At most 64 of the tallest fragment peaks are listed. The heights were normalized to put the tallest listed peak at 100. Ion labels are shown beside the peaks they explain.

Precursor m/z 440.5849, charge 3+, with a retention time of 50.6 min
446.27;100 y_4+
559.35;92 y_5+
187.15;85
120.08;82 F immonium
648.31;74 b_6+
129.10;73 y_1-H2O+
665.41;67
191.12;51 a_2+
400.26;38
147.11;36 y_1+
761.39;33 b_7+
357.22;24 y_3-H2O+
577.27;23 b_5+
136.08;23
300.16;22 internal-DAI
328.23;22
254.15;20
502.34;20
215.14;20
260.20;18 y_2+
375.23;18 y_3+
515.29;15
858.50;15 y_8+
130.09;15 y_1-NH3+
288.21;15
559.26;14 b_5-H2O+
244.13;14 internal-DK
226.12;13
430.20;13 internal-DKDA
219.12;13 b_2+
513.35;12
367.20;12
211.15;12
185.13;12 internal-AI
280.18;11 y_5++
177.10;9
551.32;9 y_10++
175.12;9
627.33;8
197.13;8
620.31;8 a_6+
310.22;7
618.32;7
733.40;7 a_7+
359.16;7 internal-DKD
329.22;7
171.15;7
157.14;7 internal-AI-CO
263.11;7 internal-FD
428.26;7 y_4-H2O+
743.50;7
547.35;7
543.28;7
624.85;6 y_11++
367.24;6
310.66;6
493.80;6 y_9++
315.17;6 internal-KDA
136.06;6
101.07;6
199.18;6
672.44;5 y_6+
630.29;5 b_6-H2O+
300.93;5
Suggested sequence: AFDKDAIIAS(+27.99)LK
Match confidence: good
Alternative assignments: -
Modifications: formylation on S10
Elemental formula: C60H98N14O19
Precursor mass error: +14.8 ppm
Explained intensity: 63%
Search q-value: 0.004
Measured neutral mass: 1318.733 Da

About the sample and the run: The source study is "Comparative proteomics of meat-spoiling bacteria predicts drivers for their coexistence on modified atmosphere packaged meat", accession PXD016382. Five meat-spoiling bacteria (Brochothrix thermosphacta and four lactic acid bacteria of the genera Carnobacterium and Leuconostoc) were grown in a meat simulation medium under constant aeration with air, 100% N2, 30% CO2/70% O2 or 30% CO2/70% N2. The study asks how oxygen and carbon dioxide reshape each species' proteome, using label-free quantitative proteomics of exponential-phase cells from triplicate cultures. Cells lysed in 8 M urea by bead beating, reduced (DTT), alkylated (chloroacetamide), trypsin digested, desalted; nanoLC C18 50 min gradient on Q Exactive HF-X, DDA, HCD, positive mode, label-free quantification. Recorded for this sample: material: bacterial cells; medium: meat simulation medium; time: exponential growth phase. Proteins were subjected to digestion with trypsin. Fragment spectra were generated by HCD and measured on Q Exactive HF-X.